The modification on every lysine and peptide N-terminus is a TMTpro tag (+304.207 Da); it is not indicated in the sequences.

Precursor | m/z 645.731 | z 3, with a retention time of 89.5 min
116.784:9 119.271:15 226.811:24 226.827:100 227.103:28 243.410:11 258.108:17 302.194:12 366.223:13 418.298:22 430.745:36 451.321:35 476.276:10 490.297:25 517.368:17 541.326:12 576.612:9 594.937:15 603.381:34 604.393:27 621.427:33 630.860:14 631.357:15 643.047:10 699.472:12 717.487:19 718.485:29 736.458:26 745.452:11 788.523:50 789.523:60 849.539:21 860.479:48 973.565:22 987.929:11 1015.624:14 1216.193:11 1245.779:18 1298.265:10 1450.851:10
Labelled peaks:
451.321,y1
621.427,y3
736.458,y4
849.539,y5
490.297,b2
603.381,b3
860.479,b5
973.565,b6
Top candidate: NALQELIIDGIK
Reliability: secure
PTMs: only the fixed ones
Elemental formula: C75[13C]14H153N17[15N]4O25
Bond coverage: 8 of 11
Neutral mass: 1934.171 Da
Order not shown by the fragments: N1-A2, Q4-E5, G10-I11

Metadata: Digestion of the proteins employed trypsin. Spectra were acquired on Orbitrap Fusion Lumos.